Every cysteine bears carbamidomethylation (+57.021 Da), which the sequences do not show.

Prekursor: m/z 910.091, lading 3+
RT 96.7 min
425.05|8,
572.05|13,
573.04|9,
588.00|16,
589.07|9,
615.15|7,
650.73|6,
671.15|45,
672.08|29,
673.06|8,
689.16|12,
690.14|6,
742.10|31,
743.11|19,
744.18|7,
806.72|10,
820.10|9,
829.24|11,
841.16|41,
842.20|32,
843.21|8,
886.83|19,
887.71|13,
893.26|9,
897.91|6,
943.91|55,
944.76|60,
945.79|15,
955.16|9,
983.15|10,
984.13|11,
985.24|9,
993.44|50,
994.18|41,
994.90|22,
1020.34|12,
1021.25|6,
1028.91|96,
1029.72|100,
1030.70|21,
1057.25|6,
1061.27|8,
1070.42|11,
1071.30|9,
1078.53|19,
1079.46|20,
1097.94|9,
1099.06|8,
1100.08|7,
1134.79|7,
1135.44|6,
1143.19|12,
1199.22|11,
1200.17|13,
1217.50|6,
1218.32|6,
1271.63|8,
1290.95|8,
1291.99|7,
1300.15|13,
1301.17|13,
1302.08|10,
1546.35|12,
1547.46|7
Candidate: DDVELVAVNDPFITTDYMTYMFK via the M+1 peak (confidence 0.90)
Mods: none
Elemental formula: C124H183N25O40S2
Calculated mass: 2726.2496 Da
Neutral mass: 2727.251 Da (M+1 peak)
Peak annotations: y17++ 1028.91, y15++ 943.91, y16++ 993.44, b6 671.15, b8 841.16, b7 742.10, y14++ 886.83, b7 13C 743.11, y18++ 1078.53, y4 588.00, b5 572.05, y5 689.16, y9 1199.22, b19++ 1070.42, y13++ 829.24, y7 983.15, y6 820.10, b9 955.16, y3 425.05, b22++ 1290.95, b19-H2O++ 1061.27, y19++ 1134.79, y5 13C 690.14, y10++ 650.73, b21++ 1217.50

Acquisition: Peptides were produced with trypsin as the protease. MS/MS fragmentation: CID. MS2 resolution: low (0.5 m/z tolerance).